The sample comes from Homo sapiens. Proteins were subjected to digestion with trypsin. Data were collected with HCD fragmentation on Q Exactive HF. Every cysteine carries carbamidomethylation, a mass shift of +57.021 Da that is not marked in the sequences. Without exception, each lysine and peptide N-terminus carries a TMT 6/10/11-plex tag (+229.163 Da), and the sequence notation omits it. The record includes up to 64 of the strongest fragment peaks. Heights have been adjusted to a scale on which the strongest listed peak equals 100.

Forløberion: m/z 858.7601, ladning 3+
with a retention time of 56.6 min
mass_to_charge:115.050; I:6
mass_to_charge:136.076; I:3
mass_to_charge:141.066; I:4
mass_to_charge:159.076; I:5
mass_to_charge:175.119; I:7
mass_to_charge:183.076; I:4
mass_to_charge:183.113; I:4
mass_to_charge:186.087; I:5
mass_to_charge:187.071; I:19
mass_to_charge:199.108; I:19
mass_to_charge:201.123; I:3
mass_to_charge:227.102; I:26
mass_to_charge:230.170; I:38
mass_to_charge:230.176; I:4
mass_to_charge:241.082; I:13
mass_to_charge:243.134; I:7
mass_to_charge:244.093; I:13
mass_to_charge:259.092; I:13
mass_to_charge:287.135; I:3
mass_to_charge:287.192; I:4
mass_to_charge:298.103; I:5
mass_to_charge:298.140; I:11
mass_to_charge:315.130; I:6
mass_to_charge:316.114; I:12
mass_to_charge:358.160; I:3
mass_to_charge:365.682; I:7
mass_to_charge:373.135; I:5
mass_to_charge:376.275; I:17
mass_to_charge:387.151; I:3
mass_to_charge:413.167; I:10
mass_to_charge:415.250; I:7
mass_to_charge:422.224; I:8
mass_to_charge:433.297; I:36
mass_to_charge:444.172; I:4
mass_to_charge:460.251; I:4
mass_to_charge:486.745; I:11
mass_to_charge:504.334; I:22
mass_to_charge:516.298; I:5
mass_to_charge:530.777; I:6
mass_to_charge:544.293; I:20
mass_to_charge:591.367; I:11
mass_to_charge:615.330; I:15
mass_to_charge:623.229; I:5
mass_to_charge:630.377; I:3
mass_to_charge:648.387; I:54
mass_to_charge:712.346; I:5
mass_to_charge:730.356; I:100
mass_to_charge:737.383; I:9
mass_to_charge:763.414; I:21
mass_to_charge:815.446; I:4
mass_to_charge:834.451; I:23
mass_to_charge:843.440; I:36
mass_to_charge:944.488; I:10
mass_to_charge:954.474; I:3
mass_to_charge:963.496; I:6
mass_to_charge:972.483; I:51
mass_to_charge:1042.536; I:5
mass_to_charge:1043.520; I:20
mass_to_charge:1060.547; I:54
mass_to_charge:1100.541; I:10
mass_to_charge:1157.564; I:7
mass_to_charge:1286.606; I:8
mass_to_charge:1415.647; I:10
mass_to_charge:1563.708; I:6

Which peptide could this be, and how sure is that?
1) GQEADLEAGGEEVPEAN(deam)GSAGK	secure, 99%

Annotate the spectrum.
{"y1 +K": 376.275, "y2 +G": 433.297, "y3 +A": 504.334, "y4 +S": 591.367, "y5 +G": 648.387, "y6 +N(deam)": 763.414, "y7 +A": 834.451, "y8 +E": 963.496, "y9 +P": 1060.547, "y9 2+": 530.777, "b1 +G": 287.192, "b2 +Q": 415.250, "b3 +E": 544.293, "b4 +A": 615.330, "b5 +D": 730.356, "b6 +L": 843.440, "b7 +E": 972.483, "b8 +A": 1043.520, "b9 +G": 1100.541, "b10 +G": 1157.564, "b11 +E": 1286.606, "b12 +E": 1415.647, "y5-H2O": 630.377, "y9-H2O": 1042.536, "b5-H2O": 712.346, "b7-H2O": 954.474, "a3": 516.298, "a6": 815.446, "a7": 944.488, "int GG": 115.050, "int SA-H2O": 141.066, "int SA": 159.076, "int AGG": 186.087, "int AD": 187.071, "int PE-CO": 199.108, "int PE": 227.102, "int EE-H2O": 241.082, "int LE": 243.134, "int GGE": 244.093, "int EE": 259.092, "int EAD-H2O": 298.103, "int PEA": 298.140, "int EAGG": 315.130, "int EAD": 316.114, "int DLE": 358.160, "int GGEE": 373.135, "int PEAN(deam)": 413.167, "int QEAD": 444.172, "tag ion": 230.170}

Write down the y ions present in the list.
y1, y2, y3, y4, y5, y6, y7, y8 and y9.

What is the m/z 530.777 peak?
At m/z 530.777: y9 2+, corresponding to the last 9 residues (PEANGSAGK), charge 2+.

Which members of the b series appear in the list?
b1, b2, b3, b4, b5, b6, b7, b8, b9, b10, b11 and b12.

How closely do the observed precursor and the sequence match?
Computed m/z 858.7572, giving +3.3 ppm error.